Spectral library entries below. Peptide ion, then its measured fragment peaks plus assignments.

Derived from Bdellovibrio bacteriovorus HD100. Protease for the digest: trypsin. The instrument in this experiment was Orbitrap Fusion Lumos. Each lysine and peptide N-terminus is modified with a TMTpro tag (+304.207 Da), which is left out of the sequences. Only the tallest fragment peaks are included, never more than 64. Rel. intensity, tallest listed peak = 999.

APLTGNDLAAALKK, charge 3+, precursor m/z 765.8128
226.813 823
226.829 999
230.170 161
269.108 88
271.981 90
305.214 162 whole tag
376.251 621 b1
376.286 80
388.288 145
404.283 114
418.297 112
451.320 441 y1
468.277 113
504.348 104
534.372 112 y4^2
569.897 96 y5^2
586.388 159 b3
595.340 91
661.953 129 y7^2
744.461 103 b5
745.359 187
748.432 209
883.623 202 y2
960.595 263 y13^2
961.095 391 y13^2 iso1
1067.642 125
1068.146 392
1069.650 254
1070.151 379
1370.748 185
1375.779 104
1436.985 97
2048.933 112
2056.083 106
Confidence: high

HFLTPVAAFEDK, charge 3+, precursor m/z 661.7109
120.080 443 imm F
169.133 321 internal PV-CO
197.128 233 internal PV
221.640 87 b1^2
226.821 241
230.169 59
249.122 71
268.165 383 internal PVA
281.177 80
295.174 434 b2^2
298.175 64 internal TPV
305.213 121 whole tag
337.719 206
339.202 142 internal PVAA
351.716 228 b3^2
380.226 275
393.234 999 b4-H2O^2
402.239 594 b4^2
414.278 159 a1
428.752 314
441.761 145 b5-H2O^2
442.272 907 b1
450.766 258 b5^2
451.319 545 y1
486.303 175
500.300 323 b6^2
535.818 276 b7^2
561.345 112 a2
566.346 679 y2
586.366 129
589.340 490 b2
606.369 15
674.429 74 a3
677.377 140 y3-H2O
695.388 628 y3
701.422 20
702.424 490 b3
737.414 39
745.333 19
759.443 155
775.475 55 a4
785.462 331 b4-H2O
803.472 668 b4
806.436 16
824.452 28 y4-H2O
842.456 455 y4
842.553 27
895.480 19 y5-H2O
913.492 277 y5
971.596 28 a6
984.529 254 y6
999.594 49 b6
1035.568 15
1070.629 47 b7
1083.600 43 y7
1141.664 22 b8
1161.636 48
1162.634 114 y8-H2O
1165.646 91
1167.654 86
1168.642 60
1180.647 56 y8
Confidence: high

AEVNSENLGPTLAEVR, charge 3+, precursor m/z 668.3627
226.817 999
226.832 290
228.134 105
230.170 305
274.188 155 y2
278.471 82
283.707 70
305.214 526 whole tag
323.225 261
337.149 103
376.253 173 b1
388.287 372
389.249 83
394.216 229
403.225 94
418.300 120
433.273 319
440.718 69
442.758 89
451.320 548
459.233 103
474.266 133 y4
504.309 188
505.295 624 b2
507.763 94
516.768 436
517.309 216
520.248 73
568.886 80
576.366 95 a3
587.352 99 y5
599.394 188
604.362 454 b3
609.376 349
619.335 992
640.424 364
646.352 404
650.405 187
662.404 176
718.403 395 b4
732.421 534
745.392 121
759.437 271
785.449 466 y7
805.439 106 b5
842.474 928 y8
856.454 130
861.462 265
873.478 818
913.036 137
934.483 164 b6
955.557 103 y9
1029.563 186
1032.529 178
1049.538 94
1069.601 159 y10
1143.615 146
1155.947 98
1178.738 97
1490.876 86
Confidence: high